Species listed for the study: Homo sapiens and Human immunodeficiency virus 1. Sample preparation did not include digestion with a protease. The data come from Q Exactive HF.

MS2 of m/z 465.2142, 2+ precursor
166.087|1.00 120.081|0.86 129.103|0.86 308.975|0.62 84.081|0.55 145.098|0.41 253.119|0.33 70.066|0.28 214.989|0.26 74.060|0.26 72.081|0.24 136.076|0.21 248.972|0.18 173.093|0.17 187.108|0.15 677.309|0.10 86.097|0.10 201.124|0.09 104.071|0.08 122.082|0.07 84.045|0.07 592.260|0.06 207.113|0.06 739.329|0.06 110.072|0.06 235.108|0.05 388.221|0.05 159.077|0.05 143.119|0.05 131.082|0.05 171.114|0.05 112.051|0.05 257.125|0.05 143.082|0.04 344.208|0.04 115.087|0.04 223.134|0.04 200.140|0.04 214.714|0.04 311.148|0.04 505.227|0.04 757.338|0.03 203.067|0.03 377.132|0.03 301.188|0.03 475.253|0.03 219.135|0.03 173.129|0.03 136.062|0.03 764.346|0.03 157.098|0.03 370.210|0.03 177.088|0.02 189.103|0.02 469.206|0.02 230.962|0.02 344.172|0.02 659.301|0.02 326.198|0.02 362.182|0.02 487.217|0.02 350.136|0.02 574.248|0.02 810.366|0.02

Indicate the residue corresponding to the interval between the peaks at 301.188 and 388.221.
Gap 87.033: serine (S), residue mass 87.032.

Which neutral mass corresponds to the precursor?
Taking the proton mass 1.00728 off the m/z and then multiplying by 2 gives 928.414 Da.

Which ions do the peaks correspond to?
166.087: y1
253.119: y2
757.338: y7
173.093: b2
301.188: b3
388.221: b4
475.253: b5
677.309: b7
764.346: b8
235.108: y2-H2O
350.136: y3-H2O
739.329: y7-H2O
810.366: y8-H2O
370.210: b4-H2O
659.301: b7-H2O
74.060: a1
145.098: a2
200.140: int. AK
203.067: int. SD
377.132: int. SSSD
84.081: immonium K-NH3
120.081: immonium F

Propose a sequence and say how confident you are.
TAKSSSDSF
How sure: 0.99
Also possible: none

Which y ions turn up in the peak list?
y1, y2 and y7.

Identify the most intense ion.
You are looking at y1 at m/z 166.087, which corresponds to the last residue (F), charge 1+.

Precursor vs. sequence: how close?
The error is +0.1 ppm relative to the theoretical m/z of 465.2142.